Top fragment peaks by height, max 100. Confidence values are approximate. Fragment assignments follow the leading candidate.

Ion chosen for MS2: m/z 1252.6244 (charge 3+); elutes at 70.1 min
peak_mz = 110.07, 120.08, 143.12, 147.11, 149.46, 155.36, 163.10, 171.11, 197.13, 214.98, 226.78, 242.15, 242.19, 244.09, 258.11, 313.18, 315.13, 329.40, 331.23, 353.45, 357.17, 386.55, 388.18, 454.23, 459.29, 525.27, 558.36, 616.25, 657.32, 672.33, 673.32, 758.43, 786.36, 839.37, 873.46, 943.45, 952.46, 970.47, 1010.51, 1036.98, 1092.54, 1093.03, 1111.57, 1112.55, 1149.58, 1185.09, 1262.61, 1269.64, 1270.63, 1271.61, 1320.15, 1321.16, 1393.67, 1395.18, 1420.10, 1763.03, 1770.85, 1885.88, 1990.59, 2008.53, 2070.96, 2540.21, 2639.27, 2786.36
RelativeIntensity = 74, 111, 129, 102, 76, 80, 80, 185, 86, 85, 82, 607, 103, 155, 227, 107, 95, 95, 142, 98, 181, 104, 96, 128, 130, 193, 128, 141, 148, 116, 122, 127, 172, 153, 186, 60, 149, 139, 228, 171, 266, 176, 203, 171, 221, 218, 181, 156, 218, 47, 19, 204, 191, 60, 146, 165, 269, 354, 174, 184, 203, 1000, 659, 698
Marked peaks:
m/z 147.11: y(1) +K
m/z 331.23: y(3) +AL
m/z 459.29: y(4) +Q
m/z 558.36: y(5) +V
m/z 758.43: y(7) +EA
m/z 873.46: y(8) +D
m/z 1010.51: y(9) +H
m/z 1111.57: y(10) +T
m/z 1269.64: y(12) +SA
m/z 1770.85: y(17)
m/z 2070.96: y(20) +SVN
m/z 1092.54: y(21)(2+) +L
m/z 2540.21: y(25)
m/z 1270.63: y(25)(2+)
m/z 2639.27: y(26) +V
m/z 1320.15: y(26)(2+)
m/z 2786.36: y(27) +F
m/z 1393.67: y(27)(2+)
m/z 171.11: b(2) +GL
m/z 242.15: b(3) +A
m/z 313.18: b(4) +A
m/z 657.32: b(7) +DQT
m/z 786.36: b(8) +E
m/z 970.47: b(10) +AL
m/z 242.19: y(2)-H2O
m/z 839.37: b(9)-H2O
m/z 952.46: b(10)-H2O
m/z 143.12: a(2)
m/z 244.09: internal DQ
m/z 258.11: internal AAD
m/z 315.13: internal ADQ
m/z 357.17: internal GDAI
m/z 110.07: imm. H
m/z 120.08: imm. F
Likeliest peptide: GLAADQTEALFVGDAILSVNGEDLSSATHDEAVQALK (prob. 99%)
Precursor error: -0.6 ppm; Matched intensity: 65%; Backbone bonds with an ion: 20 of 36; Source protein: Alpha-1-syntrophin (Snta1, Q61234); Location: 114-150; Protein's organism: Mus musculus; Order not shown by the fragments: G1-L2, D5-T7, A9-L10, G13-I16, S18-N20, G21-S25, S26-A27, E31-A32, A35-L36

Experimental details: The sample derives from Mus musculus. Experimental condition: material: heart. Protein digestion was performed with trypsin. The peptides were measured on Q Exactive.